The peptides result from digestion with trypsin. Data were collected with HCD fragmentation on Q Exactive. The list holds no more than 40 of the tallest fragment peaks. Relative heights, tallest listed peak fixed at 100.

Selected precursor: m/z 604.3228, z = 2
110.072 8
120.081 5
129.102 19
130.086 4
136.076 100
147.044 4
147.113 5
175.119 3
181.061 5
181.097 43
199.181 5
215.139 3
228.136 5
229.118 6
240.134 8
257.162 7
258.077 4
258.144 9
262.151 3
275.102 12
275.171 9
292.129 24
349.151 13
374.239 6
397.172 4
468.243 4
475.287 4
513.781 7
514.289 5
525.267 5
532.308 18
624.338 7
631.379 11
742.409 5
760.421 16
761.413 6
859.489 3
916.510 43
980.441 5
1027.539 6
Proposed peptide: YQGVEVGTVQK
ID confidence: 99%
PTMs: none
Formula: C53H86N14O18
Calculated monoisotopic mass: 1206.6245 Da
Mass error: +5.5 ppm
Explained intensity: 72%
Cleavages seen: 9 of 10
Neutral mass: 1206.631 Da
Fragment assignments: y1 = 147.113; y2 = 275.171; y3 = 374.239; y4 = 475.287; y5 = 532.308; y6 = 631.379; y7 = 760.421; y8 = 859.489; y9 = 916.510; b2 = 292.129; b3 = 349.151; y1-H2O = 129.102; y1-NH3 = 130.086; y2-H2O = 257.162; y2-NH3 = 258.144; y7-H2O = 742.409; y10-NH3 = 1027.539; y10-H2O++ = 513.781; b2-NH3 = 275.102; internal VQ = 228.136; internal VE = 229.118; immonium Y = 136.076